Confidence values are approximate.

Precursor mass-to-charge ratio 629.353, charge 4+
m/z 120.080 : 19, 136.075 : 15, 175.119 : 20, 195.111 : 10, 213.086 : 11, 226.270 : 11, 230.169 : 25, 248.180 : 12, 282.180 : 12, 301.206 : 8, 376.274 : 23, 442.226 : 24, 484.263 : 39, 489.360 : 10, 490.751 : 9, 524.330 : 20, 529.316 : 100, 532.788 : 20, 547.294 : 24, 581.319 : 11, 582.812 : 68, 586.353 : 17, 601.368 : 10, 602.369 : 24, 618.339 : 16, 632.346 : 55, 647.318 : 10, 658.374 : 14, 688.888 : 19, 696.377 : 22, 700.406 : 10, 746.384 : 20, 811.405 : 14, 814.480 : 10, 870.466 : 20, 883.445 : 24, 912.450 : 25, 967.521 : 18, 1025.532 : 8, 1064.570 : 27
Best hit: (tmt)-DSSQVHPLAVLLLTDGDVHIR
Conf.: 99%
Runners-up: none close
Modified residues: a TMT 6/10/11-plex tag on the N-terminus
Chemical formula: C108[13C]4H185N30[15N]O34
Calculated mass: 2513.3805 Da
Intensity explained: 47%
From protein: ATP-dependent RNA helicase DHX30 (DHX30, Q7L2E3)
Neutral mass: 2513.383 Da
Order taken from the database: D1-Q4, G16-D17, V18-I20
Fragment ions:
mz,ion
175.119,y1+ +R
524.330,y4+ +VHI
696.377,y6+ +GD
811.405,y7+ +D
912.450,y8+ +T
1025.532,y9+ +L
647.318,b4+
746.384,b5+ +V
883.445,b6+ +H
442.226,b6++
490.751,b7++ +P
547.294,b8++ +L
582.812,b9++ +A
632.346,b10++ +V
688.888,b11++ +L
282.180,internal-PLA
230.169,intact tag

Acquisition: Sample: Homo sapiens. Experimental condition: strain: SaOS-2; material: osteosarcoma cells; tmt mix: MST4 overexpression and empty vector control, three replicates each. Proteins were cut into peptides with trypsin. Mass spectrometer: Orbitrap Fusion. Fragmentation method: HCD.